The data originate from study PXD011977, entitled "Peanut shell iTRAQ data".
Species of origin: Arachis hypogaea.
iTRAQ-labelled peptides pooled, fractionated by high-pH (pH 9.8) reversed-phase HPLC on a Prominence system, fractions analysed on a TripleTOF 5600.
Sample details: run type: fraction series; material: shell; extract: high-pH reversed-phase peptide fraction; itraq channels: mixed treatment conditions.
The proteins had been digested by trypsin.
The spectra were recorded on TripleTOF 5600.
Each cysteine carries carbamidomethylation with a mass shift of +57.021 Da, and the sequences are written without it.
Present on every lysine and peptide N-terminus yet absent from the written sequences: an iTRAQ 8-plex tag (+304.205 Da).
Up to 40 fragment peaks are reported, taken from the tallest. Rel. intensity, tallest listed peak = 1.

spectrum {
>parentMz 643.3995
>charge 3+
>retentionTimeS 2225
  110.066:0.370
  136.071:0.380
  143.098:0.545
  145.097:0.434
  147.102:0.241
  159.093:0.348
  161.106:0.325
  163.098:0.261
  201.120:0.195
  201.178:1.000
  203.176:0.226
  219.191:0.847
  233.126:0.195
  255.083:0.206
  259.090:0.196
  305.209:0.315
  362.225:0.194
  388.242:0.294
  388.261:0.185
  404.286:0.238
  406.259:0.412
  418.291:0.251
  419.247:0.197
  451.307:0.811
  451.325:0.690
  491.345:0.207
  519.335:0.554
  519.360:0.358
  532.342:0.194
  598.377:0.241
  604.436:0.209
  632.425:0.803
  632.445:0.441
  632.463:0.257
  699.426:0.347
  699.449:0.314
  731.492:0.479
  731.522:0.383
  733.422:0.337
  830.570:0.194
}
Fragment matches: whole tag at 305.209, b1 at 406.259, y1 at 451.325, a2 at 491.345, b2 at 519.335, y2 at 598.377, a3 at 604.436, b3 at 632.425, y3 at 699.426, b4 at 731.492, b5 at 830.570
Interpretation: TILVVANDVTFK (prob. 0.99)
Elemental formula: C75[13C]14H150N20[15N]2O24; Bond coverage: 8 of 11; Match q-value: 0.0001; Measured neutral mass: 1927.177 Da; Order not shown by the fragments: A6-V9